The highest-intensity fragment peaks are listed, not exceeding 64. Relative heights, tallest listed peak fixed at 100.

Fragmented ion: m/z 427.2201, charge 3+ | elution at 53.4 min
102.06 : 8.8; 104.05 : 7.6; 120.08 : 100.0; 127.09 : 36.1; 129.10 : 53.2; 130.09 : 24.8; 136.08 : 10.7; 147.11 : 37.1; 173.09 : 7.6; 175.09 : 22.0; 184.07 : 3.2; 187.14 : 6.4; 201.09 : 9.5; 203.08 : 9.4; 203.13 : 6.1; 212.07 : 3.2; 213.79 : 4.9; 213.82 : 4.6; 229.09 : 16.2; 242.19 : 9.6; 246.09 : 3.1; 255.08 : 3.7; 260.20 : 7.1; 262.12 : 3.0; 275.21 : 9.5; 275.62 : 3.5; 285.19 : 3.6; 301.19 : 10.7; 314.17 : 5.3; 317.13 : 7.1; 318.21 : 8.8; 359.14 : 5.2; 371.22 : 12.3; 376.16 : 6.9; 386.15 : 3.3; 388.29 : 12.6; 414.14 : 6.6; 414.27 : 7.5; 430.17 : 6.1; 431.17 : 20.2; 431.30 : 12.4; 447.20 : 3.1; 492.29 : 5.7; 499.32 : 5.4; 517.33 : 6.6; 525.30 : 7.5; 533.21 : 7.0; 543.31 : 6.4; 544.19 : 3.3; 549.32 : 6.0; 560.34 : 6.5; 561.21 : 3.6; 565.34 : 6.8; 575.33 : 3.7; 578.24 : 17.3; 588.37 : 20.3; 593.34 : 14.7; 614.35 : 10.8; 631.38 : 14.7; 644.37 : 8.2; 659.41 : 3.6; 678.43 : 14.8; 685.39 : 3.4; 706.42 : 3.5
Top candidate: AMNNFAAELK[Carbamyl]K, 90%
Modifications: carbamylation on K10 | Molecular formula: C55H90N16O17S | Theoretical neutral mass: 1278.6391 Da | Explained intensity: 63% | Protein: NTR domain-containing protein (DPMN_172131, A0A9D4E2J1) | Position in protein: 1731-1741 | Order not shown by the fragments: A1-M2
Annotated peaks: immonium E (102.06) | immonium M (104.05) | immonium F (120.08) | y1-H2O (129.10) | y1-NH3 (130.09) | y1 (147.11) | int AE-CO (173.09) | a2 (175.09) | int AE (201.09) | b2 (203.08) | int NN (229.09) | int MN (246.09) | int NF (262.12) | int LK[Carbamyl] (285.19) | y2-NH3 (301.19) | int AEL (314.17) | b3 (317.13) | y2 (318.21) | int NNF (376.16) | b4-NH3 (414.14) | y3-NH3 (414.27) | b4 (431.17) | y3 (431.30) | int NNFA (447.20) | y4-NH3 (543.31) | y4 (560.34) | b5-NH3 (561.21) | b5 (578.24) | y5-NH3 (614.35) | y5 (631.38) | y6-NH3 (685.39)

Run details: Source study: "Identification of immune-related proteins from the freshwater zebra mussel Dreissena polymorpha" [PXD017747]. Taxon: Dreissena polymorpha. Enzymatic digestion was performed using trypsin. These spectra were measured on Q Exactive HF.